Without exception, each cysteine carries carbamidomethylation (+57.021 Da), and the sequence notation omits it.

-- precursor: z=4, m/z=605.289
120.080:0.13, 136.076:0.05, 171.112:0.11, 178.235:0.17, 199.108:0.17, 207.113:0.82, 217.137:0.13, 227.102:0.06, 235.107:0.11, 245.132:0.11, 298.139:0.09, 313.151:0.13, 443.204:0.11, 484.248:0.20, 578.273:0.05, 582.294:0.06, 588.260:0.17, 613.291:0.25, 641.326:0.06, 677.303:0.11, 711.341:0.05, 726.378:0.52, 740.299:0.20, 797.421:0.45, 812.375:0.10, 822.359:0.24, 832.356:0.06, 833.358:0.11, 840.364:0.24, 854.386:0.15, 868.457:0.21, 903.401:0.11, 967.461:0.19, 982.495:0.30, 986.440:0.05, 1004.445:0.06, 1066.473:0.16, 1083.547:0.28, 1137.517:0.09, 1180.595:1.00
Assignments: y3²⁺ +HEK (207.113), y4 +A (484.248), y5 +E (613.291), y6 +L (726.378), y7 +A (797.421), y8 +A (868.457), y9 +N (982.495), y10 +T (1083.547), y11 +P (1180.595), y12²⁺ +T (641.326), b2 +SF (235.107), b6 (677.303), b7 +Y (840.364), b9 +PE (1066.473), b10 +A (1137.517), y11-NH3²⁺ (582.294), b7-H2O (822.359), a7 (812.375), int TP-CO (171.112), int TP (199.108), int PE (227.102), int PEA (298.139), int PTN (313.151), int AFHS (443.204), imm. F (120.080), imm. Y (136.076)
Best match: SFAFHSYPEATPTNAALEAHEK (near certain, 99%)
Chemical formula: C109H156N28O35 | Calculated monoisotopic mass: 2417.1288 Da | Share of listed intensity explained: 79% | Taxon: Trichoplusia ni

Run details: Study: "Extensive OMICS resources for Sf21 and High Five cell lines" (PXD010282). The study covers Spodoptera frugiperda and Trichoplusia ni. Recorded for this sample: strain: High Five; material: cells; extract: tryptic peptides, high pH reversed-phase prefractionated; method: MaxQuant Andromeda peak list, HCD FTMS. Digestion was done with trypsin. Fragment m/z values are singly charged equivalents where a charge could be assigned, and as recorded otherwise.